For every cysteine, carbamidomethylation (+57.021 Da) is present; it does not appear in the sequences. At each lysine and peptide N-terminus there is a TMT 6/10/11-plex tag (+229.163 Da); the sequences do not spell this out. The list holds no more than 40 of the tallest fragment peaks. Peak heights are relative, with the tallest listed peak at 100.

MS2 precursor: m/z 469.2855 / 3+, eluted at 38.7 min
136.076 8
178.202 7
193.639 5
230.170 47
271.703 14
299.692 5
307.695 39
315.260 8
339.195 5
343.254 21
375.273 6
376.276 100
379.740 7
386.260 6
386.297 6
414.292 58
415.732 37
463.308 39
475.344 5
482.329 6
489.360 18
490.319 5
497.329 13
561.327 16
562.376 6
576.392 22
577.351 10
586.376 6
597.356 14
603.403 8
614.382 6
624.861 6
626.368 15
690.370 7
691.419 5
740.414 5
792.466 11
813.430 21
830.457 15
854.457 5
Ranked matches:
1. RIDTDLSK: very high, 99%
Chemical formula: C55[13C]8H110N14[15N]2O19
Theoretical neutral mass: 1404.8342 Da
Precursor mass error: +0.3 ppm
Matched intensity: 57%
Bonds covered: 6 of 7
Protein match: Succinate dehydrogenase [ubiquinone] iron-sulfur subunit, mitochondrial (Sdhb, Q9CQA3)
Fragment matches:
193.639: b1++
230.170: intact tag
307.695: b3++
376.276: y1
415.732: b5++
463.308: y2
482.329: b2-NH3
576.392: y3
597.356: b3-NH3
614.382: b3
691.419: y4
792.466: y5
813.430: b5-NH3
830.457: b5

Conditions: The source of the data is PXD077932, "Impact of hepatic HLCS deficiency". The sample was taken from Mus musculus. Sample conditions: run type: fraction series; material: liver; genotype: Hlcs floxed; time: 24 h fasted; tmt mix: eGFP-injected control and iCre-injected Hlcs liver knockout; fraction: 4. Digestion of the proteins employed trypsin. Instrument and fragmentation method: Orbitrap Fusion Lumos, HCD.